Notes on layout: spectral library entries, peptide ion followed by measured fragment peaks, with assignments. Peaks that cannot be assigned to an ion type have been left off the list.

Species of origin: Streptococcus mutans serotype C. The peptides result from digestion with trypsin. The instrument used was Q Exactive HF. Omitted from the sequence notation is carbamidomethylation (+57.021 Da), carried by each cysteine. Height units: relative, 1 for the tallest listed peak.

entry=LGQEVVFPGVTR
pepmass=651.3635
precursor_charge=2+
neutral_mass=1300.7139
m/z 357.175 I 0.05 "QEV internal"
m/z 400.216 I 0.04 "a_4"
m/z 414.199 I 0.07 "GQEV internal"
m/z 428.212 I 0.15 "b_4"
m/z 432.255 I 0.03 "y_4"
m/z 499.288 I 0.05 "a_5"
m/z 510.258 I 0.03 "b_5-17"
m/z 512.281 I 0.08 "y_5-17"
m/z 527.281 I 0.06 "b_5"
m/z 529.308 I 0.56 "y_5"
m/z 557.305 I 0.07 "y_10-18^2"
m/z 659.351 I 0.04 "y_6-17"
m/z 676.376 I 0.62 "y_6"
m/z 775.444 I 1.00 "y_7"
m/z 874.512 I 0.55 "y_8"
m/z 985.550 I 0.03 "y_9-18"
m/z 1003.555 I 0.43 "y_9"
m/z 1188.632 I 0.06 "y_11"
Confidence: 99%

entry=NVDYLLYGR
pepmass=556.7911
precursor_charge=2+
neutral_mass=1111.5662
m/z 86.097 I 1.00 "Imm-L/I"
m/z 88.040 I 0.07 "Imm-D"
m/z 136.075 I 0.38 "Imm-Y"
m/z 158.093 I 0.05 "y_1-17"
m/z 175.119 I 0.23 "y_1"
m/z 186.124 I 0.56 "a_2"
m/z 214.119 I 0.14 "b_2"
m/z 329.144 I 0.05 "b_3"
m/z 392.181 I 0.12 "DYL internal"
m/z 395.203 I 0.08 "y_3"
m/z 508.285 I 0.15 "y_4"
m/z 621.372 I 0.14 "y_5"
m/z 784.434 I 0.28 "y_6"
m/z 899.465 I 0.52 "y_7"
Confidence: 99%

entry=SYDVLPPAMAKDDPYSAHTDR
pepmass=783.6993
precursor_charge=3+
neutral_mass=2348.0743
m/z 175.119 I 0.24 "y_1"
m/z 223.107 I 0.60 "a_2"
m/z 251.103 I 0.20 "b_2"
m/z 266.148 I 0.06 "PPA internal"
m/z 273.118 I 0.05 "y_2-17"
m/z 279.097 I 0.06 "YD internal"
m/z 366.128 I 0.96 "b_3"
m/z 437.203 I 0.21 "a_4"
m/z 465.200 I 0.21 "b_4"
m/z 528.250 I 0.05 "y_4"
m/z 596.320 I 0.07 "PPAMAK internal"
m/z 837.879 I 0.06 "y_15^2"
m/z 886.406 I 1.00 "y_16^2"
m/z 946.437 I 0.79 "y_8"
m/z 1061.453 I 0.17 "y_9"
m/z 1176.493 I 0.09 "y_10"
m/z 1304.580 I 0.07 "y_11"
m/z 1375.628 I 0.06 "y_12"
Confidence: 99%